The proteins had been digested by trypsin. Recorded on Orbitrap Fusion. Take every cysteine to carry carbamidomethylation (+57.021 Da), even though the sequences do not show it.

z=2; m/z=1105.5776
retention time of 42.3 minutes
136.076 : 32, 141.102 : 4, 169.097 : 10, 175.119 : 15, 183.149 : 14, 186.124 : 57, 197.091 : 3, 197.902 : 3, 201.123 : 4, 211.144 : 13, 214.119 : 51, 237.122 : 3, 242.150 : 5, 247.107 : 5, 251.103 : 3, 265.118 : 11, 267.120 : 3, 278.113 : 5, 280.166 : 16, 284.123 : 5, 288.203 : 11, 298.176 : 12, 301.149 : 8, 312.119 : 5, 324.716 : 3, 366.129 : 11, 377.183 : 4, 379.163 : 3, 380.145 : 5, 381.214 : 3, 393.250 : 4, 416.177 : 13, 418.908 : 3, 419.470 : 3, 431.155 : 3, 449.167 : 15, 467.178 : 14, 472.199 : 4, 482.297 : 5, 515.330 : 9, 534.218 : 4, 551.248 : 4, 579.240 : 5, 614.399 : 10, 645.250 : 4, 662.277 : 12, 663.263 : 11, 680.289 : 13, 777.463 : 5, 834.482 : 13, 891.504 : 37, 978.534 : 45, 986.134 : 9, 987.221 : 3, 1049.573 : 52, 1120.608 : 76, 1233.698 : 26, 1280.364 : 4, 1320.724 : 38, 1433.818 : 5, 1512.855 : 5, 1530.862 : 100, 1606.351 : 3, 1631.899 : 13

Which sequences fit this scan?
NVSDYTPLSLAASGGYVNIIR, 0.99

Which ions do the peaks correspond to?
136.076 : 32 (immonium Y), 141.102 : 4 (none), 169.097 : 10 (none), 175.119 : 15 (y1), 183.149 : 14 (int. PL-CO), 186.124 : 57 (a2), 197.091 : 3 (b2-NH3), 197.902 : 3 (none), 201.123 : 4 (int. LS), 211.144 : 13 (int. PL), 214.119 : 51 (b2), 237.122 : 3 (int. YT-CO), 242.150 : 5 (none), 247.107 : 5 (int. YT-H2O), 251.103 : 3 (none), 265.118 : 11 (int. YT), 267.120 : 3 (none), 278.113 : 5 (int. GGY), 280.166 : 16 (int. PLS-H2O), 284.123 : 5 (b3-NH3), 288.203 : 11 (y2), 298.176 : 12 (int. PLS), 301.149 : 8 (b3), 312.119 : 5 (none), 324.716 : 3 (none), 366.129 : 11 (int. SDY), 377.183 : 4 (int. YVN), 379.163 : 3 (none), 380.145 : 5 (int. DYT), 381.214 : 3 (none), 393.250 : 4 (none), 416.177 : 13 (b4), 418.908 : 3 (none), 419.470 : 3 (none), 431.155 : 3 (none), 449.167 : 15 (none), 467.178 : 14 (int. SDYT), 472.199 : 4 (none), 482.297 : 5 (int. PLSLA), 515.330 : 9 (y4), 534.218 : 4 (none), 551.248 : 4 (a5), 579.240 : 5 (b5), 614.399 : 10 (y5), 645.250 : 4 (none), 662.277 : 12 (b6-H2O), 663.263 : 11 (b6-NH3), 680.289 : 13 (b6), 777.463 : 5 (y6), 834.482 : 13 (y7), 891.504 : 37 (y8), 978.534 : 45 (y9), 986.134 : 9 (none), 987.221 : 3 (none), 1049.573 : 52 (y10), 1120.608 : 76 (y11), 1233.698 : 26 (y12), 1280.364 : 4 (none), 1320.724 : 38 (y13), 1433.818 : 5 (y14), 1512.855 : 5 (y15-H2O), 1530.862 : 100 (y15), 1606.351 : 3 (none), 1631.899 : 13 (y16)